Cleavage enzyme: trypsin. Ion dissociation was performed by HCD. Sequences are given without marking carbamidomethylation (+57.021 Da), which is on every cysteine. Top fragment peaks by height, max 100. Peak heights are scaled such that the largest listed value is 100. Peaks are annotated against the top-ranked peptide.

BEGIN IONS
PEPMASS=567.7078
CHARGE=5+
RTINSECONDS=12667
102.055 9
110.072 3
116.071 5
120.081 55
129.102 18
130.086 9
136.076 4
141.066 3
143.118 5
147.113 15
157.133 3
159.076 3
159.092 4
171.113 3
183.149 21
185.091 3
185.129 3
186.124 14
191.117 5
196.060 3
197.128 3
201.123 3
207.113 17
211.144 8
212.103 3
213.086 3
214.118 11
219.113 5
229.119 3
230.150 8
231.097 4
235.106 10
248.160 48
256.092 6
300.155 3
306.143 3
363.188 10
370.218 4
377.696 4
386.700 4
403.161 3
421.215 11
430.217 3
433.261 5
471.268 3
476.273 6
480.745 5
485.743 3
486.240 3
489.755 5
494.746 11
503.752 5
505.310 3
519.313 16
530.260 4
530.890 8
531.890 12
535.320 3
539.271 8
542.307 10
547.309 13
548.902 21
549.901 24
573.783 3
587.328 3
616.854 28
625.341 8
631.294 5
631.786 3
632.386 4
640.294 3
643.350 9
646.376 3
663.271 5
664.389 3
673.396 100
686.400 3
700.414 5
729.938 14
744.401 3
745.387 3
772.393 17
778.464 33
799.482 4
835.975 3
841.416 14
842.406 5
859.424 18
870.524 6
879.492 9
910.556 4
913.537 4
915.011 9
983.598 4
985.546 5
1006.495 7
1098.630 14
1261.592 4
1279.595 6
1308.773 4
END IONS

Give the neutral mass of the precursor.
It is 2833.503 Da, since (m/z − 1.00728) × 5 gives that value.

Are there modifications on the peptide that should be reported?
No reportable modification.

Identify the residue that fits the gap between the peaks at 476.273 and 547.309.
The distance between the peaks is 71.036, which fits the residue mass of alanine (A), 71.037.

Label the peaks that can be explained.
102.055 (immonium E), 116.071 (y2-NH3 2+), 120.081 (immonium F), 129.102 (y1-H2O), 130.086 (y1-NH3), 136.076 (immonium Y), 141.066 (internal AS-H2O), 143.118 (internal VA-CO), 147.113 (y1), 157.133 (internal AL-CO), 159.076 (internal AS), 171.113 (internal VA), 183.149 (internal PI-CO), 185.091 (internal DP-CO), 185.129 (internal AL), 186.124 (a2), 191.117 (internal FA-CO), 197.128 (internal PV), 201.123 (internal LD-CO), 207.113 (internal SF-CO), 211.144 (internal PI), 213.086 (internal DP), 214.118 (b2), 219.113 (internal FA), 229.119 (internal LD), 230.150 (y2-H2O), 231.097 (internal TE), 235.106 (internal SF), 248.160 (y2), 300.155 (internal ALD), 306.143 (internal SFA), 363.188 (y3), 370.218 (b3), 377.696 (b7-H2O 2+), 386.700 (b7 2+), 421.215 (b8-H2O 2+), 430.217 (b8 2+), 471.268 (b4), 476.273 (y4), 494.746 (b9-H2O 2+), 503.752 (b9 2+), 519.313 (y14 3+), 530.260 (b10-H2O 2+), 535.320 (y10 2+), 539.271 (b10 2+), 542.307 (b5), 547.309 (y5), 573.783 (b11-H2O 2+), 616.854 (y11 2+), 625.341 (b6-H2O), 631.294 (b12-H2O 2+), 631.786 (b12-NH3 2+), 640.294 (b12 2+), 643.350 (b6), 646.376 (y6), 664.389 (y12-H2O 2+), 673.396 (y12 2+), 729.938 (y13 2+), 744.401 (a7), 772.393 (b7), 778.464 (y14 2+), 835.975 (y15 2+), 841.416 (b8-H2O), 842.406 (b8-NH3), 859.424 (b8), 879.492 (y16 2+), 913.537 (y9), 915.011 (y17 2+), 1006.495 (b9), 1261.592 (b12-H2O), 1279.595 (b12)

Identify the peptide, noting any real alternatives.
NVRTATESFASDPILYRPVAVALDTK
Reliability: 99%
Runners-up: none in contention

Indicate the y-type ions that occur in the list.
y1, y2, y3, y4, y5, y6, y9, y10, y11, y12, y13, y14, y15, y16 and y17.